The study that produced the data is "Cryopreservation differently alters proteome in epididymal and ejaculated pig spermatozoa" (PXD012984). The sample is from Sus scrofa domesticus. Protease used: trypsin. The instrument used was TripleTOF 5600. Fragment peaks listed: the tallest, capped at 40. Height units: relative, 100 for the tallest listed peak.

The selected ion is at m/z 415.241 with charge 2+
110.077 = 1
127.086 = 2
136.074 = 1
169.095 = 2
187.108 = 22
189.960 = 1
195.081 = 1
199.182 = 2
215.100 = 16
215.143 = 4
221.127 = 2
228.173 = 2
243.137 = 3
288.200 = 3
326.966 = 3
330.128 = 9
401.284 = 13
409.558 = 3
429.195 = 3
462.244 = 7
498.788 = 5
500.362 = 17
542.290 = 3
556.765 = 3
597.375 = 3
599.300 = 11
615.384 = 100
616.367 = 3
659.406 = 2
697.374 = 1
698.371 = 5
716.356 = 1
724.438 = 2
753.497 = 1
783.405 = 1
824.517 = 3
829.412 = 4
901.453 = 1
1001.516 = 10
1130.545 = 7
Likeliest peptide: DVDVILR (prob. 90%)
Explained intensity: 66%; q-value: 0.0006; Residues whose order the peaks leave open: D1-V2, L6-R7
Peak annotations: 187.108 [a2]; 215.100 [b2]; 288.200 [y2]; 330.128 [b3]; 401.284 [y3]; 429.195 [b4]; 500.362 [y4]; 542.290 [b5]; 597.375 [y5-18]; 615.384 [y5]